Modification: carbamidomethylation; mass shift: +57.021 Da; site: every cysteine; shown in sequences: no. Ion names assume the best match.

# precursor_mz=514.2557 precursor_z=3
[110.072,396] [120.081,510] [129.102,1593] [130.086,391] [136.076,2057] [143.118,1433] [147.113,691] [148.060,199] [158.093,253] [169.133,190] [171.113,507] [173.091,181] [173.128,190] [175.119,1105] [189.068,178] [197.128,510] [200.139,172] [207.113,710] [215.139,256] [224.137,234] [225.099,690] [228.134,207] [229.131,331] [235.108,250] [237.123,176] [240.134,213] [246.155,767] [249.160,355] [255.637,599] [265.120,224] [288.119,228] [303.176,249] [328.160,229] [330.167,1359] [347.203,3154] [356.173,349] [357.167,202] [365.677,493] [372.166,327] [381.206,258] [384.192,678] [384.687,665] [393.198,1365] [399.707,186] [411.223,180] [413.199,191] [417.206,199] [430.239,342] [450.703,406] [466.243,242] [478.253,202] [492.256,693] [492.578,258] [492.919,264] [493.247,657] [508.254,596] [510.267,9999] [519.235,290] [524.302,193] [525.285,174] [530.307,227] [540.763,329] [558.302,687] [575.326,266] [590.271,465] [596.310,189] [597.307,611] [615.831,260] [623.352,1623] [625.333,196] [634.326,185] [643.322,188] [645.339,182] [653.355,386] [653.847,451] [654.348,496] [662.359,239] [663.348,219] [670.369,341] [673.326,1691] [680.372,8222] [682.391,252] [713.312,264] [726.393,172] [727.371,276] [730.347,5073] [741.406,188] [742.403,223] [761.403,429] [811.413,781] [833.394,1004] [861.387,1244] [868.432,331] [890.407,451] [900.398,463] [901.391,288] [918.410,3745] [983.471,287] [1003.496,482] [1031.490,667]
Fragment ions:
* 175.12 = y1 +R
* 246.16 = y2 +A
* 347.20 = y3 +T
* 510.27 = y4 +Y
* 255.64 = y4^2
* 623.35 = y5 +L
* 680.37 = y6 +G
* 811.41 = y7 +M
* 868.43 = y8 +G
* 430.24 = b4
* 558.30 = b5 +Q
* 673.33 = b6 +D
* 730.35 = b7 +G
* 365.68 = b7^2
* 861.39 = b8 +M
* 918.41 = b9 +G
* 1031.49 = b10 +L
* 158.09 = y1-NH3
* 229.13 = y2-NH3
* 492.26 = y4-H2O
* 662.36 = y6-H2O
* 663.35 = y6-NH3
* 207.11 = b4-NH3^2
* 328.16 = b6-H2O^2
* 357.17 = b7-NH3^2
* 900.40 = b9-H2O
* 901.39 = b9-NH3
* 450.70 = b9-H2O^2
* 303.18 = a3
* 530.31 = a5
* 833.39 = a8
* 1003.50 = a10
* 508.25 = parent-H2O^3
* 143.12 = int GL-CO
* 171.11 = int GL
* 173.09 = int TA
* 189.07 = int GM
* 200.14 = int VQ-CO
* 228.13 = int VQ
* 237.12 = int YT-CO
* 265.12 = int YT
* 136.08 = imm. Y
Peptide call: SSRVQDGMGLYTAR - 99%
PTMs: none
Elemental formula: C63H105N21O22S
Bonds covered: 10 of 13
Neutral mass: 1539.745 Da

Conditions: Conditions of this sample: run type: standard. Ion dissociation was performed by HCD. Origin: chemical peptide synthesis.